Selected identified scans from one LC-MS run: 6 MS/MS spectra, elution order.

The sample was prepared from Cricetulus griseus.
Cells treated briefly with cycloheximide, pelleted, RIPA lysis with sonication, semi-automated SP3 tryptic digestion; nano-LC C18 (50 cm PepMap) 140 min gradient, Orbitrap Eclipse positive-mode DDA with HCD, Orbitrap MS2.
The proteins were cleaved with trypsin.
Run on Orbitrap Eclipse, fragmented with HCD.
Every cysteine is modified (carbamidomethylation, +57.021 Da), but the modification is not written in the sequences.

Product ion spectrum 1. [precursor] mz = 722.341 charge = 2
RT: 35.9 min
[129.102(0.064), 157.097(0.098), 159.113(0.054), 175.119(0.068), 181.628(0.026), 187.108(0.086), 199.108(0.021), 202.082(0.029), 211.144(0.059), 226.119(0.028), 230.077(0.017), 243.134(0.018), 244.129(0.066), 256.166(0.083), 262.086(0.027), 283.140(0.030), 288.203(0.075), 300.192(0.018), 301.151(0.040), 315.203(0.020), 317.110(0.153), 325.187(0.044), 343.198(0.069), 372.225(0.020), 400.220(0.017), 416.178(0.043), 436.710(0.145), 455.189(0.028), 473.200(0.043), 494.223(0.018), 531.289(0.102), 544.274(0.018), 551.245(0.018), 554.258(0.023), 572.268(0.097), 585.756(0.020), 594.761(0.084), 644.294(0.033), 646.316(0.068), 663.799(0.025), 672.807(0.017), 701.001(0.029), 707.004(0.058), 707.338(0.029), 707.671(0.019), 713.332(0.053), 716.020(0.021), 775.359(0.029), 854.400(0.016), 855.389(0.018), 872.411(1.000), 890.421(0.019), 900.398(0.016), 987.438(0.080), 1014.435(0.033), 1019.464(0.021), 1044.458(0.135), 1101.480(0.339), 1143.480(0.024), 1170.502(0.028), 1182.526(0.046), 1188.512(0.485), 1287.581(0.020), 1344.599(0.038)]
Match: VGVSGGDPEDNEIR
Probability correct: 99%
Alternatives: none close
Fragment annotation:
[129.102(0.064) [a2], 157.097(0.098) [b2], 159.113(0.054) [internal VS-CO], 175.119(0.068) [y1], 181.628(0.026) [unassigned], 187.108(0.086) [internal VS], 199.108(0.021) [unassigned], 202.082(0.029) [internal SGG], 211.144(0.059) [unassigned], 226.119(0.028) [internal GVS-H2O], 230.077(0.017) [internal DN], 243.134(0.018) [internal EI], 244.129(0.066) [internal GVS], 256.166(0.083) [b3], 262.086(0.027) [unassigned], 283.140(0.030) [unassigned], 288.203(0.075) [y2], 300.192(0.018) [unassigned], 301.151(0.040) [internal GVSG], 315.203(0.020) [a4], 317.110(0.153) [internal SGGD], 325.187(0.044) [b4-H2O], 343.198(0.069) [b4], 372.225(0.020) [a5], 400.220(0.017) [b5], 416.178(0.043) [unassigned], 436.710(0.145) [y7++], 455.189(0.028) [unassigned], 473.200(0.043) [unassigned], 494.223(0.018) [y8++], 531.289(0.102) [y4], 544.274(0.018) [a7], 551.245(0.018) [y10++], 554.258(0.023) [b7-H2O], 572.268(0.097) [b7], 585.756(0.020) [y11-H2O++], 594.761(0.084) [y11++], 644.294(0.033) [y12++], 646.316(0.068) [y5], 663.799(0.025) [y13-H2O++], 672.807(0.017) [y13++], 701.001(0.029) [unassigned], 707.004(0.058) [unassigned], 707.338(0.029) [unassigned], 707.671(0.019) [unassigned], 713.332(0.053) [prec-H2O++], 716.020(0.021) [unassigned], 775.359(0.029) [y6], 854.400(0.016) [y7-H2O], 855.389(0.018) [y7-NH3], 872.411(1.000) [y7], 890.421(0.019) [unassigned], 900.398(0.016) [unassigned], 987.438(0.080) [y8], 1014.435(0.033) [unassigned], 1019.464(0.021) [unassigned], 1044.458(0.135) [y9], 1101.480(0.339) [y10], 1143.480(0.024) [unassigned], 1170.502(0.028) [y11-H2O], 1182.526(0.046) [unassigned], 1188.512(0.485) [y11], 1287.581(0.020) [y12], 1344.599(0.038) [y13]]

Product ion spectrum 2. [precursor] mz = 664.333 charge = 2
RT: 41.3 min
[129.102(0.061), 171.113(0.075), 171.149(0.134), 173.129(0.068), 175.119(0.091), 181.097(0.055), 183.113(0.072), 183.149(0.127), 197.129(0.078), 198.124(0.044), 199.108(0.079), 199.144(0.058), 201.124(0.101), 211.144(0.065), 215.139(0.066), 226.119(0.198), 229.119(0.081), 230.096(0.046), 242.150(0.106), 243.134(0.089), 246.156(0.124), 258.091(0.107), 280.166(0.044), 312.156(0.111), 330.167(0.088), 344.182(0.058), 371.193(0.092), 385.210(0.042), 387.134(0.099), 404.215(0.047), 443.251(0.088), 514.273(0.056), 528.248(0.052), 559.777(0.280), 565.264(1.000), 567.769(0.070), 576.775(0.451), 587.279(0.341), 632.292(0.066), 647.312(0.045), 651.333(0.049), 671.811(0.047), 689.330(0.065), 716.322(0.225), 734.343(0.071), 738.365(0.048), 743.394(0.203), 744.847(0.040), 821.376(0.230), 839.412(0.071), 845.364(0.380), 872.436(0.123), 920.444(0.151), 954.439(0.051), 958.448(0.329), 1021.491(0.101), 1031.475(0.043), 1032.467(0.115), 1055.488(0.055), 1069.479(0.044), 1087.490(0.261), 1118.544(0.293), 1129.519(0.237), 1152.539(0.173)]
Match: VVPCEPLEGAEK
Probability correct: 90%
Alternatives: none close
Fragment annotation:
[129.102(0.061) [y1-H2O], 171.113(0.075) [unassigned], 171.149(0.134) [a2], 173.129(0.068) [unassigned], 175.119(0.091) [unassigned], 181.097(0.055) [unassigned], 183.113(0.072) [unassigned], 183.149(0.127) [unassigned], 197.129(0.078) [unassigned], 198.124(0.044) [unassigned], 199.108(0.079) [unassigned], 199.144(0.058) [b2], 201.124(0.101) [unassigned], 211.144(0.065) [unassigned], 215.139(0.066) [unassigned], 226.119(0.198) [unassigned], 229.119(0.081) [unassigned], 230.096(0.046) [unassigned], 242.150(0.106) [unassigned], 243.134(0.089) [unassigned], 246.156(0.124) [unassigned], 258.091(0.107) [unassigned], 280.166(0.044) [unassigned], 312.156(0.111) [unassigned], 330.167(0.088) [y3-NH3], 344.182(0.058) [unassigned], 371.193(0.092) [internal LEGA], 385.210(0.042) [unassigned], 387.134(0.099) [internal PCE], 404.215(0.047) [y4], 443.251(0.088) [unassigned], 514.273(0.056) [unassigned], 528.248(0.052) [unassigned], 559.777(0.280) [unassigned], 565.264(1.000) [y10++], 567.769(0.070) [unassigned], 576.775(0.451) [unassigned], 587.279(0.341) [unassigned], 632.292(0.066) [unassigned], 647.312(0.045) [unassigned], 651.333(0.049) [unassigned], 671.811(0.047) [unassigned], 689.330(0.065) [unassigned], 716.322(0.225) [unassigned], 734.343(0.071) [unassigned], 738.365(0.048) [unassigned], 743.394(0.203) [y7], 744.847(0.040) [unassigned], 821.376(0.230) [unassigned], 839.412(0.071) [unassigned], 845.364(0.380) [unassigned], 872.436(0.123) [y8], 920.444(0.151) [unassigned], 954.439(0.051) [unassigned], 958.448(0.329) [unassigned], 1021.491(0.101) [unassigned], 1031.475(0.043) [unassigned], 1032.467(0.115) [y9], 1055.488(0.055) [unassigned], 1069.479(0.044) [unassigned], 1087.490(0.261) [unassigned], 1118.544(0.293) [unassigned], 1129.519(0.237) [y10], 1152.539(0.173) [unassigned]]
Apparently also in the isolation window: VTELIESLNQKPQSAGDQPQPTDTSHTTHR/5 at m/z 663.93, with y1 175.119; b2 201.124; b4 443.251; y4 514.273; y5 651.333; y6 738.365; y7 839.412; y8 954.439; y9 1055.488; y10 1152.539

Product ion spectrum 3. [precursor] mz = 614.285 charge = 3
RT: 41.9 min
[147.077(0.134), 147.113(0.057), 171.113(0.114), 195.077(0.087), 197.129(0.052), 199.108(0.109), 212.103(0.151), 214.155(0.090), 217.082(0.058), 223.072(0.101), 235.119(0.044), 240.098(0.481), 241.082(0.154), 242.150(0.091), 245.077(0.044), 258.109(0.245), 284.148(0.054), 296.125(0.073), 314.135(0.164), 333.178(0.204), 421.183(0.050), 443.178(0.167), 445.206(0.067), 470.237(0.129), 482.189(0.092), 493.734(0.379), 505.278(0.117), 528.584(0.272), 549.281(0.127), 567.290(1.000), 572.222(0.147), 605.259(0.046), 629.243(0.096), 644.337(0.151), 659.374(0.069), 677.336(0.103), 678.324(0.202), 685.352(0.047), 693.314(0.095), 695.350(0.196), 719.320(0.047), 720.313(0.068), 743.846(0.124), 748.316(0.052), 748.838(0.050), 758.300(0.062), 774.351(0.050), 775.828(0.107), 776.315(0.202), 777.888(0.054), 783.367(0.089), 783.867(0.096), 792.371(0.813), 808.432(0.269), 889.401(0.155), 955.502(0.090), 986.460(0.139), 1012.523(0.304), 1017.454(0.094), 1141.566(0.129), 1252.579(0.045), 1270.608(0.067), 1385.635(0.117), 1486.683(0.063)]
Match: EQPTDEEGFLQPHGEK
Probability correct: 99%
Alternatives: none close
Fragment annotation:
[147.077(0.134) [unassigned], 147.113(0.057) [y1], 171.113(0.114) [internal PT-CO], 195.077(0.087) [unassigned], 197.129(0.052) [unassigned], 199.108(0.109) [internal PT], 212.103(0.151) [unassigned], 214.155(0.090) [internal LQ-CO], 217.082(0.058) [internal TD], 223.072(0.101) [unassigned], 235.119(0.044) [internal PH], 240.098(0.481) [b2-H2O], 241.082(0.154) [b2-NH3], 242.150(0.091) [internal LQ], 245.077(0.044) [internal DE], 258.109(0.245) [b2], 284.148(0.054) [y5++], 296.125(0.073) [internal PTD-H2O], 314.135(0.164) [internal PTD], 333.178(0.204) [y3], 421.183(0.050) [internal PHGE], 443.178(0.167) [internal PTDE], 445.206(0.067) [unassigned], 470.237(0.129) [y4], 482.189(0.092) [unassigned], 493.734(0.379) [unassigned], 505.278(0.117) [unassigned], 528.584(0.272) [y14+++], 549.281(0.127) [y5-H2O], 567.290(1.000) [y5], 572.222(0.147) [internal PTDEE], 605.259(0.046) [unassigned], 629.243(0.096) [internal PTDEEG], 644.337(0.151) [unassigned], 659.374(0.069) [unassigned], 677.336(0.103) [y6-H2O], 678.324(0.202) [y6-NH3], 685.352(0.047) [unassigned], 693.314(0.095) [unassigned], 695.350(0.196) [y6], 719.320(0.047) [unassigned], 720.313(0.068) [unassigned], 743.846(0.124) [y13++], 748.316(0.052) [unassigned], 748.838(0.050) [unassigned], 758.300(0.062) [unassigned], 774.351(0.050) [unassigned], 775.828(0.107) [unassigned], 776.315(0.202) [unassigned], 777.888(0.054) [unassigned], 783.367(0.089) [y14-H2O++], 783.867(0.096) [y14-H2O++ 13C], 792.371(0.813) [y14++], 808.432(0.269) [y7], 889.401(0.155) [unassigned], 955.502(0.090) [y8], 986.460(0.139) [unassigned], 1012.523(0.304) [y9], 1017.454(0.094) [unassigned], 1141.566(0.129) [y10], 1252.579(0.045) [unassigned], 1270.608(0.067) [y11], 1385.635(0.117) [y12], 1486.683(0.063) [y13]]

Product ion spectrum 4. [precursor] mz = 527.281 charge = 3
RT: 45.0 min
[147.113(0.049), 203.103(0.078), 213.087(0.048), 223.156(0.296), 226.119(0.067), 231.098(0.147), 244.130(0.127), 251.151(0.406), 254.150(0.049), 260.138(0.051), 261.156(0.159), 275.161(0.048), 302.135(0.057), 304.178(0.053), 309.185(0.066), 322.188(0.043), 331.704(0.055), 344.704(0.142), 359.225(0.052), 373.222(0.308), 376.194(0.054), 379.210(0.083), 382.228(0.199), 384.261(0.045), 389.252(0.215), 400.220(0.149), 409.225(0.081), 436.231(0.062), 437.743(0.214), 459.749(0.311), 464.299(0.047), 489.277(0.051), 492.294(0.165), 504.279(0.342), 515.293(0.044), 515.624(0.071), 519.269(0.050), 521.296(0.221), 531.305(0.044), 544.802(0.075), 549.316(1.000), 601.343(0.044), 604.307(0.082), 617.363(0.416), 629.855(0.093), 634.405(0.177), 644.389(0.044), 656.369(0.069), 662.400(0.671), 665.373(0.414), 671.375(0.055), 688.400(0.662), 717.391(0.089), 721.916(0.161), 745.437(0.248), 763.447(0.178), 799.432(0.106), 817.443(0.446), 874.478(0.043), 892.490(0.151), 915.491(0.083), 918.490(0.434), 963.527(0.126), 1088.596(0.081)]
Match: HANITQPTLDLGSGR
Probability correct: 90%
Alternatives: none close
Fragment annotation:
[147.113(0.049) [unassigned], 203.103(0.078) [unassigned], 213.087(0.048) [unassigned], 223.156(0.296) [unassigned], 226.119(0.067) [unassigned], 231.098(0.147) [unassigned], 244.130(0.127) [unassigned], 251.151(0.406) [unassigned], 254.150(0.049) [unassigned], 260.138(0.051) [b5-H2O++], 261.156(0.159) [unassigned], 275.161(0.048) [unassigned], 302.135(0.057) [unassigned], 304.178(0.053) [unassigned], 309.185(0.066) [unassigned], 322.188(0.043) [unassigned], 331.704(0.055) [unassigned], 344.704(0.142) [unassigned], 359.225(0.052) [unassigned], 373.222(0.308) [unassigned], 376.194(0.054) [y4], 379.210(0.083) [unassigned], 382.228(0.199) [unassigned], 384.261(0.045) [unassigned], 389.252(0.215) [unassigned], 400.220(0.149) [unassigned], 409.225(0.081) [unassigned], 436.231(0.062) [b4], 437.743(0.214) [unassigned], 459.749(0.311) [unassigned], 464.299(0.047) [unassigned], 489.277(0.051) [y5], 492.294(0.165) [unassigned], 504.279(0.342) [unassigned], 515.293(0.044) [unassigned], 515.624(0.071) [unassigned], 519.269(0.050) [b5-H2O], 521.296(0.221) [unassigned], 531.305(0.044) [unassigned], 544.802(0.075) [unassigned], 549.316(1.000) [unassigned], 601.343(0.044) [unassigned], 604.307(0.082) [y6], 617.363(0.416) [unassigned], 629.855(0.093) [unassigned], 634.405(0.177) [unassigned], 644.389(0.044) [unassigned], 656.369(0.069) [unassigned], 662.400(0.671) [unassigned], 665.373(0.414) [unassigned], 671.375(0.055) [unassigned], 688.400(0.662) [unassigned], 717.391(0.089) [y7], 721.916(0.161) [unassigned], 745.437(0.248) [unassigned], 763.447(0.178) [unassigned], 799.432(0.106) [unassigned], 817.443(0.446) [unassigned], 874.478(0.043) [unassigned], 892.490(0.151) [unassigned], 915.491(0.083) [y9], 918.490(0.434) [unassigned], 963.527(0.126) [unassigned], 1088.596(0.081) [unassigned]]
Apparently also in the isolation window: HLAGLGLTEAIDKNK/3 at m/z 527.30, with y1 147.113; b2 251.151; y2 261.156; b3 322.188; b4 379.210; y3 389.252; b5 492.294; y4 504.279; b6 549.316; y5 617.363; b7 662.400; y6 688.400; b8 763.447; y7 817.443; b9 892.490; y8 918.490; b10 963.527; y10 1088.596

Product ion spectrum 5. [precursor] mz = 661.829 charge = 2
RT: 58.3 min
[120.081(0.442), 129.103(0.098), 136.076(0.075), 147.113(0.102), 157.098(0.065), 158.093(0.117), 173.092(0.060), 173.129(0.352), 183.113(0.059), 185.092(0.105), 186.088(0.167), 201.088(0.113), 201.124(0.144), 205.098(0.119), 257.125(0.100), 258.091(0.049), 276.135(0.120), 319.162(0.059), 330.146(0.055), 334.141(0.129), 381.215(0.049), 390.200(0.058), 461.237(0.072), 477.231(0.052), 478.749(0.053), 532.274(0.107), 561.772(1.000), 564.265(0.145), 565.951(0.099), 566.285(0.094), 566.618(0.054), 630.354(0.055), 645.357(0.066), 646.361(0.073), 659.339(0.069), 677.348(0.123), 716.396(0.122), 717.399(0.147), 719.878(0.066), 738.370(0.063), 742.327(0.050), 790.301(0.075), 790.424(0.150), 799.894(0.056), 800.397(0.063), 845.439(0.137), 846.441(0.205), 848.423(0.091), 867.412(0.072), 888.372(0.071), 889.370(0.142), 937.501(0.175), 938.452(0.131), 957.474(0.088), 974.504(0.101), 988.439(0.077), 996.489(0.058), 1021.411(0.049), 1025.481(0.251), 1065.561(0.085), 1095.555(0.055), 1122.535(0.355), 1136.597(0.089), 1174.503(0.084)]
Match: TVPSAEELDSFK
Probability correct: 99%
Alternatives: none close
Fragment annotation:
[120.081(0.442) [imm. F], 129.103(0.098) [y1-H2O], 136.076(0.075) [unassigned], 147.113(0.102) [y1], 157.098(0.065) [unassigned], 158.093(0.117) [unassigned], 173.092(0.060) [unassigned], 173.129(0.352) [a2], 183.113(0.059) [b2-H2O], 185.092(0.105) [unassigned], 186.088(0.167) [unassigned], 201.088(0.113) [unassigned], 201.124(0.144) [b2], 205.098(0.119) [unassigned], 257.125(0.100) [unassigned], 258.091(0.049) [unassigned], 276.135(0.120) [unassigned], 319.162(0.059) [unassigned], 330.146(0.055) [unassigned], 334.141(0.129) [unassigned], 381.215(0.049) [y3], 390.200(0.058) [unassigned], 461.237(0.072) [unassigned], 477.231(0.052) [unassigned], 478.749(0.053) [unassigned], 532.274(0.107) [unassigned], 561.772(1.000) [y10++], 564.265(0.145) [unassigned], 565.951(0.099) [unassigned], 566.285(0.094) [unassigned], 566.618(0.054) [unassigned], 630.354(0.055) [unassigned], 645.357(0.066) [unassigned], 646.361(0.073) [unassigned], 659.339(0.069) [unassigned], 677.348(0.123) [unassigned], 716.396(0.122) [unassigned], 717.399(0.147) [unassigned], 719.878(0.066) [unassigned], 738.370(0.063) [y6], 742.327(0.050) [unassigned], 790.301(0.075) [unassigned], 790.424(0.150) [unassigned], 799.894(0.056) [unassigned], 800.397(0.063) [unassigned], 845.439(0.137) [unassigned], 846.441(0.205) [unassigned], 848.423(0.091) [unassigned], 867.412(0.072) [y7], 888.372(0.071) [unassigned], 889.370(0.142) [unassigned], 937.501(0.175) [unassigned], 938.452(0.131) [y8], 957.474(0.088) [unassigned], 974.504(0.101) [unassigned], 988.439(0.077) [unassigned], 996.489(0.058) [unassigned], 1021.411(0.049) [unassigned], 1025.481(0.251) [y9], 1065.561(0.085) [unassigned], 1095.555(0.055) [unassigned], 1122.535(0.355) [y10], 1136.597(0.089) [unassigned], 1174.503(0.084) [unassigned]]
Apparently also in the isolation window: EAFQEALAAAGDK/2 at m/z 660.83, with b2 201.088; y3 319.162; y4 390.200; y5 461.237; y6 532.274; y7 645.357; y8 716.396; y9 845.439

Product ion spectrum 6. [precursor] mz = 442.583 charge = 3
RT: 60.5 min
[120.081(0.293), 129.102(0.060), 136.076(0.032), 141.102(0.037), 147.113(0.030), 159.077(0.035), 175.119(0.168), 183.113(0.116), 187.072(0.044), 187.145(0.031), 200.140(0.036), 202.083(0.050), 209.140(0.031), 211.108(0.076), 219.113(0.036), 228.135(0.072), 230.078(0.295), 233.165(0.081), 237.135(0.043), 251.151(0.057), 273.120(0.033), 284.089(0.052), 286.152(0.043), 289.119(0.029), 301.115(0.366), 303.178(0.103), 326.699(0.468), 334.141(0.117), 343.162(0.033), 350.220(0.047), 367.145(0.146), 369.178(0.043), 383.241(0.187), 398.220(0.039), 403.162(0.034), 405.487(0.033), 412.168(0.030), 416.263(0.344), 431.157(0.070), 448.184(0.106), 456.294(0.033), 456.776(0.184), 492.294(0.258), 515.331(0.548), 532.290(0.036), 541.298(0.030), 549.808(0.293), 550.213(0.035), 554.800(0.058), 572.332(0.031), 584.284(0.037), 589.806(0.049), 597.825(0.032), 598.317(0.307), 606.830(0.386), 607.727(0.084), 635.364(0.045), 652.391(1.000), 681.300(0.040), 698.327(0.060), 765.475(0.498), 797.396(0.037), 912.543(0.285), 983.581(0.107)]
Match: INDAFLHVIQR
Probability correct: 99%
Alternatives: none close
Fragment annotation:
[120.081(0.293) [imm. F], 129.102(0.060) [unassigned], 136.076(0.032) [unassigned], 141.102(0.037) [unassigned], 147.113(0.030) [unassigned], 159.077(0.035) [internal DA-CO], 175.119(0.168) [y1], 183.113(0.116) [unassigned], 187.072(0.044) [internal DA], 187.145(0.031) [unassigned], 200.140(0.036) [a2], 202.083(0.050) [internal ND-CO], 209.140(0.031) [internal HV-CO], 211.108(0.076) [b2-NH3], 219.113(0.036) [internal AF], 228.135(0.072) [b2], 230.078(0.295) [internal ND], 233.165(0.081) [unassigned], 237.135(0.043) [internal HV], 251.151(0.057) [internal LH], 273.120(0.033) [unassigned], 284.089(0.052) [unassigned], 286.152(0.043) [y2-NH3], 289.119(0.029) [unassigned], 301.115(0.366) [internal NDA], 303.178(0.103) [y2], 326.699(0.468) [y5++], 334.141(0.117) [internal DAF], 343.162(0.033) [b3], 350.220(0.047) [internal LHV], 367.145(0.146) [unassigned], 369.178(0.043) [unassigned], 383.241(0.187) [y6++], 398.220(0.039) [internal FLH], 403.162(0.034) [unassigned], 405.487(0.033) [unassigned], 412.168(0.030) [unassigned], 416.263(0.344) [y3], 431.157(0.070) [unassigned], 448.184(0.106) [internal NDAF], 456.294(0.033) [unassigned], 456.776(0.184) [y7++], 492.294(0.258) [y8++], 515.331(0.548) [y4], 532.290(0.036) [unassigned], 541.298(0.030) [y9-NH3++], 549.808(0.293) [y9++], 550.213(0.035) [unassigned], 554.800(0.058) [unassigned], 572.332(0.031) [unassigned], 584.284(0.037) [unassigned], 589.806(0.049) [unassigned], 597.825(0.032) [y10-H2O++], 598.317(0.307) [y10-NH3++], 606.830(0.386) [y10++], 607.727(0.084) [unassigned], 635.364(0.045) [y5-NH3], 652.391(1.000) [y5], 681.300(0.040) [unassigned], 698.327(0.060) [unassigned], 765.475(0.498) [y6], 797.396(0.037) [unassigned], 912.543(0.285) [y7], 983.581(0.107) [y8]]